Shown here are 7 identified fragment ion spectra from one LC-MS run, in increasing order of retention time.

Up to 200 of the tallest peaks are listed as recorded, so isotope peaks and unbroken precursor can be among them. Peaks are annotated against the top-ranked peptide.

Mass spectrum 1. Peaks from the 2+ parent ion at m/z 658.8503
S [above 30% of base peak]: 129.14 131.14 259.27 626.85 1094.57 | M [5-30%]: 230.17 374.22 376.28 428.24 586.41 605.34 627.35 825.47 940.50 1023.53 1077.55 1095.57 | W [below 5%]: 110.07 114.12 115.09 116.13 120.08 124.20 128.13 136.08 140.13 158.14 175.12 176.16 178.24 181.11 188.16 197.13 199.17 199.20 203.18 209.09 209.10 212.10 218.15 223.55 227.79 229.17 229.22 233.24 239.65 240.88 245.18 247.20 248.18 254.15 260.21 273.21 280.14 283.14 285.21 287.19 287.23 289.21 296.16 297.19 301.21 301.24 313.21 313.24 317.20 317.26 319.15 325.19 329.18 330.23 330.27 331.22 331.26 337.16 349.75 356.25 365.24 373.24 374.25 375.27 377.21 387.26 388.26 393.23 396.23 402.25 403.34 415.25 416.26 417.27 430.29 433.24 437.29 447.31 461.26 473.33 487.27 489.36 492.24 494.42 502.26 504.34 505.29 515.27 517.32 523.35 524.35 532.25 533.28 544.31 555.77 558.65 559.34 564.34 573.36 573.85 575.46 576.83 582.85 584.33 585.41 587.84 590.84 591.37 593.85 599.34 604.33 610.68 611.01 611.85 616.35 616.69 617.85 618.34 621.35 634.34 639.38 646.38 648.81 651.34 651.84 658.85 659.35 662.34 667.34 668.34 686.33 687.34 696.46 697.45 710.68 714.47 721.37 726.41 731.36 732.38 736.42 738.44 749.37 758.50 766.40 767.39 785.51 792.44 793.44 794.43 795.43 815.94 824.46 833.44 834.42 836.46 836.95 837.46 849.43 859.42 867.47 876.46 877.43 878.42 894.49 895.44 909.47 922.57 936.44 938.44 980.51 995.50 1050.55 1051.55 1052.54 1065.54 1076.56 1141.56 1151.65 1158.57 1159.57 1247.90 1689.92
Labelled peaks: 376.28: y1 +K[TMT6plex], 504.34: y2 +Q, 591.37: y3 +S, 738.44: y4 +F, 825.47: y5 +S, 940.50: y6 +D, 377.21: b1 +[TMT6plex]-M[Oxidation], 492.24: b2 +D, 573.36: y3-H2O, 428.24: b2-CH4SO, 515.27: b3-CH4SO, 662.34: b4-CH4SO, 749.37: b5-CH4SO, 877.43: b6-CH4SO, 626.85: prec-CH4SO^2, 658.85: prec^2, 120.08: imm(F), 230.17: tag ion, 128.13: reporter ion, 129.14: reporter ion, 131.14: reporter ion, 627.35: prec-CH4SO^2 13C, 659.35: prec^2 13C
Best hit: [TMT6plex]-M[Oxidation]DSFSQK[TMT6plex]
Confidence: 90%
Formula: C51[13C]8H95N11[15N]2O18S
Monoisotopic mass: 1315.6848 Da
Mass error: +1.0 ppm
Protein match: Aminopeptidase AmpS (ampS, P39762)
Stretches of unproven order: none

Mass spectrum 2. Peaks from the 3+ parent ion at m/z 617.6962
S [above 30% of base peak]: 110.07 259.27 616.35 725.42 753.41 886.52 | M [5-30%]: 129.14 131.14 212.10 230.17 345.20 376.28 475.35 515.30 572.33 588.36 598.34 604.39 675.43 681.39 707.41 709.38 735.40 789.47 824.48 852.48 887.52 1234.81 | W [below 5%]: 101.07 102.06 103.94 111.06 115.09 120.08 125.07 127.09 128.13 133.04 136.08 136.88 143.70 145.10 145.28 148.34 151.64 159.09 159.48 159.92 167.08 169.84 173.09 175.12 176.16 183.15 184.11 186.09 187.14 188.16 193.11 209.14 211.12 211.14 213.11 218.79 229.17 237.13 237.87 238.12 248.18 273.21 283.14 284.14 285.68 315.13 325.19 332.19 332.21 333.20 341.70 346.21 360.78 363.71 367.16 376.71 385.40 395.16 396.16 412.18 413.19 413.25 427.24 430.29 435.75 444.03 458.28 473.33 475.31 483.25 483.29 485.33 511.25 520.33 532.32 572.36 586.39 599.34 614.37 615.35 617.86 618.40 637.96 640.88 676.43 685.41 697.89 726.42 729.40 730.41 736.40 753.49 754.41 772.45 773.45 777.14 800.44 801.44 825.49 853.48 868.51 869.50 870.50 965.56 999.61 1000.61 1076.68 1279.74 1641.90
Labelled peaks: 376.28: y1 +K[TMT6plex], 475.35: y2 +V, 604.39: y3 +E, 675.43: y4 +A, 789.47: y5 +N, 886.52: y6 +P, 999.61: y7 +L, 345.20: b1 +[TMT6plex]-D, 458.28: b2 +I, 515.30: b3 +G, 753.41: b5 +TH, 852.48: b6 +V, 965.56: b7 +L, 483.29: b7^2, 772.45: y5-NH3, 868.51: y6-H2O, 869.50: y6-NH3, 598.34: b4-H2O, 735.40: b5-H2O, 615.35: b10-H2O^2, 430.29: a2, 725.42: a5, 824.48: a6, 183.15: internal LP-CO, 184.11: internal PN-CO, 186.09: internal NA, 209.14: internal HV-CO, 211.14: internal LP, 212.10: internal PN, 237.13: internal HV, 283.14: internal PNA, 315.13: internal NAE, 325.19: internal LPN, 412.18: internal PNAE, 511.25: internal PNAEV, 102.06: imm(E), 110.07: imm(H), 230.17: tag ion, 128.13: reporter ion, 129.14: reporter ion, 131.14: reporter ion, 213.11: internal PN 13C, 284.14: internal PNA 13C, 413.19: internal PNAE 13C, 599.34: b4-H2O 13C, 676.43: y4 13C, 726.42: a5 13C, 736.40: b5-H2O 13C, 754.41: b5 13C, 773.45: y5-NH3 13C, 825.49: a6 13C, 853.48: b6 13C, 870.50: y6-NH3 13C, 887.52: y6 13C, 1000.61: y7 13C
Best hit: [TMT6plex]-DIGTHVLPNAEVK[TMT6plex]
Confidence: 99%
Formula: C77[13C]8H141N19[15N]2O24
Monoisotopic mass: 1850.0667 Da
Mass error: +0.0 ppm
Protein match: Cytidylate kinase (cmk, P38493)
Stretches of unproven order: T4-H5

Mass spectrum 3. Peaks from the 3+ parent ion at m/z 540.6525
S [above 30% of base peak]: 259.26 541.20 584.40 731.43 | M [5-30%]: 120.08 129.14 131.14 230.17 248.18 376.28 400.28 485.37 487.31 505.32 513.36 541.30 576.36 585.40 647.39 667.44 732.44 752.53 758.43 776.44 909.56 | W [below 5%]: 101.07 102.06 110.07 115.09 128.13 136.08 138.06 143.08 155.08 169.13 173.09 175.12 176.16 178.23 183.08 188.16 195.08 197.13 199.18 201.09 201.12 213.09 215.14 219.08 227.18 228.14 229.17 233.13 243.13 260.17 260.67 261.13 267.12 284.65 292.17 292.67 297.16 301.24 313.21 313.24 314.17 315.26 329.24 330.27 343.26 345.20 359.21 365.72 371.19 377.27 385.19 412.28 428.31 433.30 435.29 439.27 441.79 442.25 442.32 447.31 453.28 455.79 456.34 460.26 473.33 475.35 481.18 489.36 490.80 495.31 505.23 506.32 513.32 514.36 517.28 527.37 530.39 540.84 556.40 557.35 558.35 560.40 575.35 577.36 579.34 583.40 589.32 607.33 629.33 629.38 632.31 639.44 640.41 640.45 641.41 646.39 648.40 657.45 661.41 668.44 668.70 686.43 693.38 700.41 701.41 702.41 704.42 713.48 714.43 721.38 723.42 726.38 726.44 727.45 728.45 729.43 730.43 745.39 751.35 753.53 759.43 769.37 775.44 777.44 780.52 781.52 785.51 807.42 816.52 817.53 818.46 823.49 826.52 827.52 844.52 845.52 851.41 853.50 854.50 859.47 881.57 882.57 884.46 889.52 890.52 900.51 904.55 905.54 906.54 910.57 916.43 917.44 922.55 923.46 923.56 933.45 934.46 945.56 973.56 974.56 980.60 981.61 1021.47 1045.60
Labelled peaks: 376.28: y1 +K[TMT6plex], 505.32: y2 +E, 576.36: y3 +A, 647.39: y4 +A, 776.44: y5 +E, 889.52: y6 +I, 343.26: b1 +[TMT6plex]-I, 400.28: b2 +G, 513.36: b3 +L, 584.40: b4 +A, 731.43: b5 +M[Oxidation], 844.52: b6 +I, 973.56: b7 +E, 487.31: y2-H2O, 558.35: y3-H2O, 629.38: y4-H2O, 758.43: y5-H2O, 667.44: b5-CH4SO, 780.52: b6-CH4SO, 909.56: b7-CH4SO, 980.60: b8-CH4SO, 315.26: a1, 485.37: a3, 556.40: a4, 816.52: a6, 945.56: a7, 115.09: internal AA-CO, 143.08: internal AA, 173.09: internal EA-CO, 183.08: internal EA-H2O, 201.09: internal EA, 215.14: internal IE-CO, 219.08: internal AM[Oxidation], 233.13: internal M[Oxidation]I-CO, 243.13: internal IE, 261.13: internal M[Oxidation]I, 314.17: internal IEA, 102.06: imm(E), 230.17: tag ion, 128.13: reporter ion, 129.14: reporter ion, 131.14: reporter ion, 506.32: y2 13C, 514.36: b3 13C, 577.36: y3 13C, 585.40: b4 13C, 648.40: y4 13C, 668.44: b5-CH4SO 13C, 732.44: b5 13C, 759.43: y5-H2O 13C, 777.44: y5 13C, 781.52: b6-CH4SO 13C, 817.53: a6 13C, 845.52: b6 13C, 890.52: y6 13C, 910.57: b7-CH4SO 13C, 974.56: b7 13C
Best hit: [TMT6plex]-IGLAM[Oxidation]IEAAEK[TMT6plex]
Confidence: 99%
Formula: C66[13C]8H128N14[15N]2O21S
Monoisotopic mass: 1618.9370 Da
Mass error: -0.8 ppm
Protein match: Cysteine synthase (cysK, P37887)
Stretches of unproven order: none

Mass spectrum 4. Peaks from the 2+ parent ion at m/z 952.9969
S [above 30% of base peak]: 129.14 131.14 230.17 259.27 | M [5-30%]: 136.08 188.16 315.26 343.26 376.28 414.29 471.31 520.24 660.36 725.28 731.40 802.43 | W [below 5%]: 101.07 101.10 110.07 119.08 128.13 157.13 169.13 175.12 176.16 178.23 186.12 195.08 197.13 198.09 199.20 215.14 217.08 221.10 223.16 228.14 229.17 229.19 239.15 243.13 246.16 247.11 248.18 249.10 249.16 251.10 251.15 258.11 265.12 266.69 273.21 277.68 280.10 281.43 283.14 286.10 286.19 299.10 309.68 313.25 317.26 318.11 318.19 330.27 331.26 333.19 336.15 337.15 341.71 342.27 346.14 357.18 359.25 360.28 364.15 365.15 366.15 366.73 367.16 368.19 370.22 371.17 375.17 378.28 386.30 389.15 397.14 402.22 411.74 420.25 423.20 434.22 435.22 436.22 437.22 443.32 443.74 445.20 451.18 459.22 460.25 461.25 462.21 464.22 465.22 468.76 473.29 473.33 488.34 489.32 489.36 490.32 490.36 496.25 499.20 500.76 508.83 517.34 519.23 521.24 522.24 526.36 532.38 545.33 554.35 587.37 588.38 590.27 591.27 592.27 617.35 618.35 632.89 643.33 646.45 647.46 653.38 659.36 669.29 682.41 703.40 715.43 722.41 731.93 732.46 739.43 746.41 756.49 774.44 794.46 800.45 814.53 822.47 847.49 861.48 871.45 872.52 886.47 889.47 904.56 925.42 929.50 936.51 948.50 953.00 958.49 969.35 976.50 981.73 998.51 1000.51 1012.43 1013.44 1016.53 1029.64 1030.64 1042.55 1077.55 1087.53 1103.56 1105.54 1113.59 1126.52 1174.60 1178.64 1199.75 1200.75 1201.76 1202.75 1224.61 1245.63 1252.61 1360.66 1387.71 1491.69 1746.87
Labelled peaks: 376.28: y1 +K[TMT6plex], 490.32: y2 +N, 653.38: y3 +Y, 800.45: y4 +F, 929.50: y5 +E, 1016.53: y6 +S, 1103.56: y7 +S, 1174.60: y8 +A, 1245.63: y9 +A, 1360.66: y10 +D, 1491.69: y11 +M, 343.26: b1 +[TMT6plex]-L, 414.29: b2 +A, 545.33: b3 +M, 660.36: b4 +D, 731.40: b5 +A, 802.43: b6 +A, 889.47: b7 +S, 976.50: b8 +S, 1105.54: b9 +E, 1252.61: b10 +F, 359.25: y1-NH3, 473.29: y2-NH3, 998.51: y6-H2O, 871.45: b7-H2O, 958.49: b8-H2O, 1087.53: b9-H2O, 315.26: a1, 386.30: a2, 517.34: a3, 703.40: a5, 774.44: a6, 861.48: a7, 948.50: a8, 1077.55: a9, 1224.61: a10, 953.00: prec^2, 258.11: internal DAA, 318.11: internal AMD, 389.15: internal AMDA, 451.18: internal SSEF, 136.08: imm(Y), 230.17: tag ion, 128.13: reporter ion, 129.14: reporter ion, 131.14: reporter ion
Best hit: [TMT6plex]-LAMDAASSEFYNK[TMT6plex]
Confidence: 99%
Formula: C79[13C]8H135N17[15N]2O26S
Monoisotopic mass: 1903.9755 Da
Mass error: +1.9 ppm
Protein match: Enolase (eno, P37869)
Stretches of unproven order: none

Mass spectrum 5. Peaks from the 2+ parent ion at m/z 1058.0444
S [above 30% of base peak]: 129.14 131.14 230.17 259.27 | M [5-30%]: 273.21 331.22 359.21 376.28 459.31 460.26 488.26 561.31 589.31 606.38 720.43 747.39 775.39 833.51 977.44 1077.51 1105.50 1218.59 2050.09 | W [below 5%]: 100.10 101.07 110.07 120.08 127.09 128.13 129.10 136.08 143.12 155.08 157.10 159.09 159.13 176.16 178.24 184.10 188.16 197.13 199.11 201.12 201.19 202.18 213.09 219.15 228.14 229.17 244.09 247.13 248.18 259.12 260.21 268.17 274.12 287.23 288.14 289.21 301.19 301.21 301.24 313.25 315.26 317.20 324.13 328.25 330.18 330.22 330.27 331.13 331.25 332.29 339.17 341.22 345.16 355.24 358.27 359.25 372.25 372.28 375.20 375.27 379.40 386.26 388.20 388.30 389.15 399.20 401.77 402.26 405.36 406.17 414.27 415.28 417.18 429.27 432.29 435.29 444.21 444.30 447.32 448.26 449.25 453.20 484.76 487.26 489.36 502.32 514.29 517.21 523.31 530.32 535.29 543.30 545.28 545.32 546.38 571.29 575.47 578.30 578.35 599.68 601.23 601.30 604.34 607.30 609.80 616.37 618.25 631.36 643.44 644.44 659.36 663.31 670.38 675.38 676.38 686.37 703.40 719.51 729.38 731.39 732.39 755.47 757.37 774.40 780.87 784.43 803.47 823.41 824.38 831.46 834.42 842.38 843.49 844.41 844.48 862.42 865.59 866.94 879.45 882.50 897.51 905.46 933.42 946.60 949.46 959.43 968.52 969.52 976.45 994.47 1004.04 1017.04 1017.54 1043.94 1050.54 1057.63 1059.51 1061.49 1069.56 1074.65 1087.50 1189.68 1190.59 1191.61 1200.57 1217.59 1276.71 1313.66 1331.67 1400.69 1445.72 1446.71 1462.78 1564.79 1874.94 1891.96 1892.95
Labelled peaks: 376.28: y1 +K[TMT6plex], 523.31: y2 +M[Oxidation], 670.38: y3 +F, 784.43: y4 +N, 897.51: y5 +L, 359.21: b1 +[TMT6plex]-E, 488.26: b2 +E, 589.31: b3 +T, 775.39: b4 +W, 862.42: b5 +S, 977.44: b6 +D, 1105.50: b7 +Q, 1218.59: b8 +I, 1331.67: b9 +L, 1445.72: b10 +N, 358.27: y1-H2O, 359.25: y1-NH3, 459.31: y2-CH4SO, 606.38: y3-CH4SO, 720.43: y4-CH4SO, 833.51: y5-CH4SO, 946.60: y6-CH4SO, 1074.65: y7-CH4SO, 1189.68: y8-CH4SO, 1276.71: y9-CH4SO, 1462.78: y10-CH4SO, 571.29: b3-H2O, 757.37: b4-H2O, 844.41: b5-H2O, 959.43: b6-H2O, 1087.50: b7-H2O, 1200.57: b8-H2O, 1313.66: b9-H2O, 331.22: a1, 460.26: a2, 561.31: a3, 747.39: a4, 834.42: a5, 1077.51: a7, 1190.59: a8, 331.13: internal SDQ, 341.22: internal ILN, 355.24: internal QIL, 375.20: internal LNF, 389.15: internal WSD, 417.18: internal ETW, 444.21: internal SDQI, 517.21: internal WSDQ, 101.07: imm(Q), 120.08: imm(F), 159.09: imm(W), 230.17: tag ion, 128.13: reporter ion, 129.14: reporter ion, 131.14: reporter ion, 1191.61: a8 13C, 1446.71: b10 13C
Best hit: [TMT6plex]-EETWSDQILNFM[Oxidation]K[TMT6plex]
Confidence: 99%
Formula: C89[13C]8H149N19[15N]2O29S
Monoisotopic mass: 2114.0760 Da
Mass error: -0.8 ppm
Protein match: FMN reductase (NADPH) (nfrA1, P39605)
Stretches of unproven order: none

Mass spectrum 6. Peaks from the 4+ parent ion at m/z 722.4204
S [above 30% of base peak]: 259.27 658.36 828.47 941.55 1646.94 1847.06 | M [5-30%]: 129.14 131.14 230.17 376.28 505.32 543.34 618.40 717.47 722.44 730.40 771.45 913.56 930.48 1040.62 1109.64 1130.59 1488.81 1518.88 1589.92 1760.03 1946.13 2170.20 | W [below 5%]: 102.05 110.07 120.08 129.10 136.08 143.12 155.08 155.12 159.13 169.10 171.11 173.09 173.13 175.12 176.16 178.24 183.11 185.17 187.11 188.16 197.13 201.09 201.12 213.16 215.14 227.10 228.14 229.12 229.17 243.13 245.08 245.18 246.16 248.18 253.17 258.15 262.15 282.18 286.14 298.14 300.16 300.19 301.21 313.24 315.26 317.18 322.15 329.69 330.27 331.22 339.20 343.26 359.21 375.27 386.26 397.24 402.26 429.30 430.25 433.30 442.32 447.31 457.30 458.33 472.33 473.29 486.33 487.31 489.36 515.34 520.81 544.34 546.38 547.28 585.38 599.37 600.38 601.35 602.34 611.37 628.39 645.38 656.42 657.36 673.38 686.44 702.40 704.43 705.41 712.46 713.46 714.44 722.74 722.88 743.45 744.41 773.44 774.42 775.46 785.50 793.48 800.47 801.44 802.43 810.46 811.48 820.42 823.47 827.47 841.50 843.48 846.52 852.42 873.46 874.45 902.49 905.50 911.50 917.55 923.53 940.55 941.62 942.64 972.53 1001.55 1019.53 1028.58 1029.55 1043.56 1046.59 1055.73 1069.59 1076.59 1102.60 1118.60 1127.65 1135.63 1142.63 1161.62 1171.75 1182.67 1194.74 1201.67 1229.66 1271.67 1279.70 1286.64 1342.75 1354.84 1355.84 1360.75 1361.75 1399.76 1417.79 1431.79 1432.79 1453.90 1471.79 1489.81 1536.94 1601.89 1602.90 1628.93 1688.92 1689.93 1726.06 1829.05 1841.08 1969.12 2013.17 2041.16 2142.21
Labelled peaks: 376.28: y1 +K[TMT6plex], 505.32: y2 +E, 253.17: y2^2, 618.40: y3 +I, 717.47: y4 +V, 846.52: y5 +E, 917.55: y6 +A, 1046.59: y7 +E, 1161.62: y8 +D, 1518.88: y9 +K[TMT6plex], 1589.92: y10 +A, 1646.94: y11 +G, 1760.03: y12 +I, 1847.06: y13 +S, 1946.13: y14 +V, 359.21: b1 +[TMT6plex]-E, 430.25: b2 +A, 543.34: b3 +L, 658.36: b4 +D, 771.45: b5 +L, 828.47: b6 +G, 941.55: b7 +L, 1040.62: b8 +V, 1127.65: b9 +S, 1726.06: b13, 1841.08: b14 +D, 2041.16: b16 +EA, 2170.20: b17 +E, 487.31: y2-H2O, 1028.58: y7-H2O, 1628.93: y11-H2O, 1829.05: y13-H2O, 810.46: b6-H2O, 923.53: b7-H2O, 1109.64: b9-H2O, 1182.67: b19-H2O^2, 331.22: a1, 402.26: a2, 515.34: a3, 743.45: a5, 800.47: a6, 913.56: a7, 2013.17: a16, 2142.21: a17, 143.12: internal LG-CO, 169.10: internal VS-H2O, 171.11: internal LG, 173.09: internal EA-CO, 173.13: internal SI-CO, 183.11: internal SI-H2O, 185.17: internal LV-CO, 187.11: internal VS, 201.09: internal EA, 201.12: internal SI, 213.16: internal LV, 215.14: internal IE-CO, 229.12: internal LD, 243.13: internal IE, 245.08: internal DE, 258.15: internal SIG, 282.18: internal LVS-H2O, 286.14: internal DLG, 300.16: internal ALD, 300.19: internal LVS, 429.30: internal AK[TMT6plex], 473.29: internal K[TMT6plex]D, 486.33: internal GAK[TMT6plex], 544.34: internal AK[TMT6plex]D, 601.35: internal GAK[TMT6plex]D, 673.38: internal AK[TMT6plex]DE, 102.05: imm(E), 230.17: tag ion, 129.14: reporter ion, 131.14: reporter ion
Best hit: [TMT6plex]-EALDLGLVSIGAK[TMT6plex]DEAEVIEK[TMT6plex]
Confidence: 99%
Formula: C120[13C]12H223N26[15N]3O41
Monoisotopic mass: 2885.6570 Da
Mass error: -1.6 ppm
Protein match: Probable enoyl-CoA hydratase (fadB, P94549)
Stretches of unproven order: none

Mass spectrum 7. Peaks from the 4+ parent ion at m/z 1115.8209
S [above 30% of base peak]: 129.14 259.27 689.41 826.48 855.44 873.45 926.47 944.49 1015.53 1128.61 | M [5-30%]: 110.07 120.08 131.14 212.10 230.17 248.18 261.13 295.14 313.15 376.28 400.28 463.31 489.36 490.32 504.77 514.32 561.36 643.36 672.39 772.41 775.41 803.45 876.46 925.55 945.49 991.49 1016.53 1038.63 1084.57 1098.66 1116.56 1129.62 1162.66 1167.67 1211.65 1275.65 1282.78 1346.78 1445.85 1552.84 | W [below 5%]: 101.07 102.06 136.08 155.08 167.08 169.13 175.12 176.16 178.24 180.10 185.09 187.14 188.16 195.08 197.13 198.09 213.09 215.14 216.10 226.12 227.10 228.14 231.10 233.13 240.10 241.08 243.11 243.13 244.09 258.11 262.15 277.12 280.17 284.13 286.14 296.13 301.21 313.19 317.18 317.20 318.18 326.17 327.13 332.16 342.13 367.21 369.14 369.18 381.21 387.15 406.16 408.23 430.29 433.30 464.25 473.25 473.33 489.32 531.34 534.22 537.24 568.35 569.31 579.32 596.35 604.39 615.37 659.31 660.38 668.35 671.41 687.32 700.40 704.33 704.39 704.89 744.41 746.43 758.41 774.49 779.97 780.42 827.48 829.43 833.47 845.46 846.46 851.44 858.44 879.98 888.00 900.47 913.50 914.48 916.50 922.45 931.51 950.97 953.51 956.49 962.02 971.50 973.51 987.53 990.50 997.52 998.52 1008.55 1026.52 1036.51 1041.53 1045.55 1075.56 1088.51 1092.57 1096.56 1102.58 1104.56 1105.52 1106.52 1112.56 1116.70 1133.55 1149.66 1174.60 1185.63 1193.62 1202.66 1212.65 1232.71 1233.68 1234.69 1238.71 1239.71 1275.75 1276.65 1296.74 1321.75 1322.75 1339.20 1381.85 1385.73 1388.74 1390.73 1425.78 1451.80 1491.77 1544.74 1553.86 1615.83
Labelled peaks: 376.28: y1 +K[TMT6plex], 433.30: y2 +G, 490.32: y3 +G, 561.36: y4 +A, 689.41: y5 +Q, 826.48: y6 +H, 925.55: y7 +V, 1038.63: y8 +I, 1167.67: y9 +E, 1238.71: y10 +A, 1385.73: y11 +M[Oxidation], 1615.83: y13 +TE, 301.21: b1 +[TMT6plex]-A, 400.28: b2 +V, 514.32: b3 +N, 643.36: b4 +E, 772.41: b5 +E, 873.45: b6 +T, 944.49: b7 +A, 1015.53: b8 +A, 1128.61: b9 +L, 1275.65: b10 +M[Oxidation], 1388.74: b11 +L, 672.39: y5-NH3, 1149.66: y9-H2O, 1321.75: y11-CH4SO, 855.44: b6-H2O, 926.47: b7-H2O, 997.52: b8-H2O, 1211.65: b10-CH4SO, 1425.78: b12-CH4SO, 615.37: a4, 744.41: a5, 845.46: a6, 916.50: a7, 987.53: a8, 187.14: internal LT-CO, 197.13: internal LT-H2O, 198.09: internal TN-H2O, 212.10: internal NP, 213.09: internal ET-H2O, 215.14: internal LT, 216.10: internal TN, 231.10: internal ET, 233.13: internal LM[Oxidation]-CO, 240.10: internal EQ-H2O, 243.13: internal EI, 244.09: internal NE, 258.11: internal EQ, 261.13: internal LM[Oxidation], 277.12: internal FE, 295.14: internal TNP-H2O, 313.15: internal TNP, 318.18: internal GLF, 332.16: internal ALM[Oxidation], 369.14: internal EEQ-H2O, 387.15: internal EEQ, 406.16: internal FEE, 534.22: internal FEEQ, 101.07: imm(Q), 102.06: imm(E), 110.07: imm(H), 120.08: imm(F), 230.17: tag ion, 129.14: reporter ion, 131.14: reporter ion, 827.48: y6 13C, 945.49: b7 13C, 998.52: b8-H2O 13C, 1016.53: b8 13C, 1129.62: b9 13C, 1212.65: b10-CH4SO 13C, 1239.71: y10 13C, 1276.65: b10 13C, 1322.75: y11-CH4SO 13C
Best hit: [TMT6plex]-AVNEETAALM[Oxidation]LTNPNTLGLFEEQITEM[Oxidation]AEIVHQAGGK[TMT6plex]
Confidence: 99%
Formula: C187[13C]8H317N47[15N]2O65S2
Monoisotopic mass: 4459.2657 Da
Mass error: -2.5 ppm
Protein match: Probable glycine dehydrogenase (decarboxylating) subunit 2 (gcvPB, P54377)
Stretches of unproven order: T12-I24, T25-E26

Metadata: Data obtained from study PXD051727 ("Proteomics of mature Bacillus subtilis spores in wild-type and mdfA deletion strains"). The sample derives from Bacillus subtilis PY79. The sample: strain: PY79; material: mature spores; extract: high pH reversed-phase peptide fraction; fraction: 4. The proteins had been digested by trypsin. Data acquired on Orbitrap Fusion.